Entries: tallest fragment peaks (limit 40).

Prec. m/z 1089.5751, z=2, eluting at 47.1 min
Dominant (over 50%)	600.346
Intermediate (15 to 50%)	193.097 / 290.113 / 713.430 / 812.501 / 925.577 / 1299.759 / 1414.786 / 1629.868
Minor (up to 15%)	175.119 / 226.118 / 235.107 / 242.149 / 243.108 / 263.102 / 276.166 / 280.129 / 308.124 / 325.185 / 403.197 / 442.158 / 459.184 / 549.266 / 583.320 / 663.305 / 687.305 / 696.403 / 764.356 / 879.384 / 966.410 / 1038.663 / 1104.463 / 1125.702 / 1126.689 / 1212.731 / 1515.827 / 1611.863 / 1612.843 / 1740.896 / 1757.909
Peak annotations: {"600.35": "y(5)", "713.43": "y(6)", "290.11": "b(2)-H2O", "1629.87": "y(15)", "925.58": "y(8)", "812.50": "y(7)", "1414.79": "y(13)", "1299.76": "y(12)", "193.10": "a(1)", "1515.83": "y(14)", "1212.73": "y(11)", "308.12": "b(2)", "403.20": "b(3)-H2O", "1125.70": "y(10)", "583.32": "y(5)-NH3", "1740.90": "y(16)-NH3", "1038.66": "y(9)", "764.36": "b(6)", "175.12": "y(1)", "549.27": "b(4)", "1612.84": "y(15)-NH3", "226.12": "PQ internal", "325.19": "PQV internal", "276.17": "y(2)", "242.15": "IQ internal", "879.38": "b(7)", "1611.86": "y(15)-H2O", "663.31": "b(5)", "966.41": "b(8)", "459.18": "QNTD internal", "243.11": "QN internal", "280.13": "a(2)", "696.40": "y(6)-NH3"}
Top candidate: [Carbamidomethyl]-YSIQNTDSSSLLVIPQVTR (0.70)
Neutral mass: 2177.136 Da

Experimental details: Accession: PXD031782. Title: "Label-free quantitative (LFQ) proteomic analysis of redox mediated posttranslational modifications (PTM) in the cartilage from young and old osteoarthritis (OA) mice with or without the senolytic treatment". Sample: Mus musculus. The study asks whether intra-articular senolytic treatment (UBX0101, a p53/MDM2 interaction inhibitor) changes oxidative post-translational modifications (advanced glycation and lipoxidation end products) and protein abundance in knee joint cartilage of young and aged mice with surgically induced osteoarthritis. Young (10 week) and aged (19 month) male mice received anterior cruciate ligament transection and then vehicle or UBX0101 injections, and cartilage proteins were analysed by label-free proteomics. Sample details: strain: C57BL/6; material: knee joint cartilage; health: osteoarthritis (anterior cruciate ligament transection). The digest was prepared with trypsin. Instrument | Q Exactive HF.